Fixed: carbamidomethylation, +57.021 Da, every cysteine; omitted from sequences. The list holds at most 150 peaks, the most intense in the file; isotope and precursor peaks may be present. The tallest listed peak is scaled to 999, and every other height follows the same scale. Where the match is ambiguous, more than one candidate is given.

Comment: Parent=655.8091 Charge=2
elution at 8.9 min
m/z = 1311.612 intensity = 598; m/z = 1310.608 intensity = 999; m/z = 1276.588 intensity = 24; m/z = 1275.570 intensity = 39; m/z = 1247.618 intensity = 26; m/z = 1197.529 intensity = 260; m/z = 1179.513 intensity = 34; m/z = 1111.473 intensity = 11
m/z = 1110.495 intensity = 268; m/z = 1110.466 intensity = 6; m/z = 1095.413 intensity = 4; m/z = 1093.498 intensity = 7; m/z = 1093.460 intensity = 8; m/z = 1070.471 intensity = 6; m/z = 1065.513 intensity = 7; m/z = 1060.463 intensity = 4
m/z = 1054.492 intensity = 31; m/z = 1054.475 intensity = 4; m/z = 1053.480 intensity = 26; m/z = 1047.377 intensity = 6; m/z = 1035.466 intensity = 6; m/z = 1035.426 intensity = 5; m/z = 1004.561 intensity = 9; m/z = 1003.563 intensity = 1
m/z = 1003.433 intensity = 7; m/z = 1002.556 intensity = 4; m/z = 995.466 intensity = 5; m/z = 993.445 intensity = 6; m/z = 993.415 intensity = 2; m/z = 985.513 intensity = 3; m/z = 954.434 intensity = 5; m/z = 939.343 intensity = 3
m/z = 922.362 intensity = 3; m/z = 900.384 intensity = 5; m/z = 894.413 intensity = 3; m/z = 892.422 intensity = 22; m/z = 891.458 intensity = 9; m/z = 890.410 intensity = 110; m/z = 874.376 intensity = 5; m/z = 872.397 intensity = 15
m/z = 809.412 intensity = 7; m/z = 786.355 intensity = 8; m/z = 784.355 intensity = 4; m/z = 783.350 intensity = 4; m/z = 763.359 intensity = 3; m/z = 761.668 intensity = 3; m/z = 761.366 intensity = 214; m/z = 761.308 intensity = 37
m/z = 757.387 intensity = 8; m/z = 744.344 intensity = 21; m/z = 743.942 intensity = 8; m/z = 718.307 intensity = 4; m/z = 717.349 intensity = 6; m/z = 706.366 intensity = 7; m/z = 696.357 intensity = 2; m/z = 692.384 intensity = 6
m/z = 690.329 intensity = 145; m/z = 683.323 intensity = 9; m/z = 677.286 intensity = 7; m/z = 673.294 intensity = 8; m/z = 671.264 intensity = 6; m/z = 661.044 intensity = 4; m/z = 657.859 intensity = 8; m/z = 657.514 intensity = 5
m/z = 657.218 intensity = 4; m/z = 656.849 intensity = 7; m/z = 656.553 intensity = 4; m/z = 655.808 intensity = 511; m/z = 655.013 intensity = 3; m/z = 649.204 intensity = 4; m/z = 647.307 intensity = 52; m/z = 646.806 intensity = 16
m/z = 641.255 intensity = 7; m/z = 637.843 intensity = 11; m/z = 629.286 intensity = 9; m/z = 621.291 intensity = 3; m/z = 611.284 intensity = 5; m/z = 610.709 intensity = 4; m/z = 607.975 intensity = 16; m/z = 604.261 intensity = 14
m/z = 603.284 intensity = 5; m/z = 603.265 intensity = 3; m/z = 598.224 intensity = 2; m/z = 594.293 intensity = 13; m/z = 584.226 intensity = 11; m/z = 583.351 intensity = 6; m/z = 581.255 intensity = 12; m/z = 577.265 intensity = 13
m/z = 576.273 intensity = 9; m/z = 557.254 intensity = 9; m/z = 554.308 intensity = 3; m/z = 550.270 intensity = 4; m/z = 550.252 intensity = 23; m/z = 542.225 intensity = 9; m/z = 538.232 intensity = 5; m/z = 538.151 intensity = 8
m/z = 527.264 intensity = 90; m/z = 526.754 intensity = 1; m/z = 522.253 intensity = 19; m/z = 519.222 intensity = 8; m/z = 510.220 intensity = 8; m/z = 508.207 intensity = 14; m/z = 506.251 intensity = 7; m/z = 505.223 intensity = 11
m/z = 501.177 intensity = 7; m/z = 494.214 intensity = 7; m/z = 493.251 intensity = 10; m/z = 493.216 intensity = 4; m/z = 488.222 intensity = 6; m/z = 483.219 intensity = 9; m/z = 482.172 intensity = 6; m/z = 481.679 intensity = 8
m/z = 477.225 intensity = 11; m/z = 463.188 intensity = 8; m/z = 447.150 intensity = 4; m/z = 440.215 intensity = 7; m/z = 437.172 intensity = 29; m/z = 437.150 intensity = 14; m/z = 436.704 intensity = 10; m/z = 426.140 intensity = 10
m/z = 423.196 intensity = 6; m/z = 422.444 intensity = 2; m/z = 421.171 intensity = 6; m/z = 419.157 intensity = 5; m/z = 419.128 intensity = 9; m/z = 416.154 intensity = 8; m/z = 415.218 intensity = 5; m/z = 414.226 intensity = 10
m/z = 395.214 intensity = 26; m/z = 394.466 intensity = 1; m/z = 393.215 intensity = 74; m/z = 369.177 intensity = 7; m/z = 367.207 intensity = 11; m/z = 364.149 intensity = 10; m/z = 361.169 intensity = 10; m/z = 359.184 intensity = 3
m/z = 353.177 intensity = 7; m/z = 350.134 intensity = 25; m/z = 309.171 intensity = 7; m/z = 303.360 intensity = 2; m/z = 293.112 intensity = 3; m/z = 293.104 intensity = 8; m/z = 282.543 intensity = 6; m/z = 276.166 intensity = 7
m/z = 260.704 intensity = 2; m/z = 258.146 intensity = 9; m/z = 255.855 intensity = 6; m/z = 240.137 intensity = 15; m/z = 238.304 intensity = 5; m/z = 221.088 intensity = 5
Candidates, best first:
  LSGYEAYNHTR (confidence 99%)
PTMs: none; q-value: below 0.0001; Protein's organism: Akkermansia muciniphila; Observed mass: 1309.604 Da
Explained peaks: 240.137 -> b3-H2O | 258.146 -> b3 | 276.166 -> y2 | 293.112 -> int(YE) | 350.134 -> int(GYE) | 364.149 -> int(YEA) | 395.214 -> y3-H2O | 421.171 -> int(GYEA) | 436.704 -> y7-H2O++ | 522.253 -> a5 | 527.264 -> y4 | 550.252 -> b5 | 603.284 -> b6-H2O | 621.291 -> b6 | 646.806 -> precursor-H2O++ | 647.307 -> precursor-NH3++ | 655.808 -> precursor++ | 673.294 -> y5-NH3 | 690.329 -> y5 | 744.344 -> y6-NH3 | 761.366 -> y6 | 872.397 -> y7-H2O | 890.410 -> y7 | 1035.466 -> b9 | 1053.480 -> y8 | 1054.475 -> y8 13C | 1054.492 -> y8 13C | 1093.460 -> y9-NH3 | 1110.495 -> y9 | 1179.513 -> y10-H2O | 1197.529 -> y10 | 1310.608 -> precursor | 1311.612 -> precursor 13C

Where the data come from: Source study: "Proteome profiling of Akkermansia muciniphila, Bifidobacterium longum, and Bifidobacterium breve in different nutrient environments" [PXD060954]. The analysed material came from Akkermansia muciniphila ATCC BAA-835. The study asks how glycans shape growth and protein expression of Akkermansia muciniphila, Bifidobacterium breve and Bifidobacterium longum in monoculture and pairwise co-culture. Cultures were grown anaerobically for 24 h in BHI base medium alone or with glucose + N-acetylglucosamine, mucin or arabinoxylan, with three biological replicates each, and analysed by label-free proteomics. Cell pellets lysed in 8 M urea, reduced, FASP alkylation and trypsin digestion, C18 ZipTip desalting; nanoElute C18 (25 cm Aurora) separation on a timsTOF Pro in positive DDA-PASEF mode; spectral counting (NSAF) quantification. The sample: strain: ATCC BAA-835; treatment: monoculture; medium: BHI base medium; material: cell pellet; time: 24 h. Enzymatic digestion was performed using trypsin. Measured on timsTOF Pro.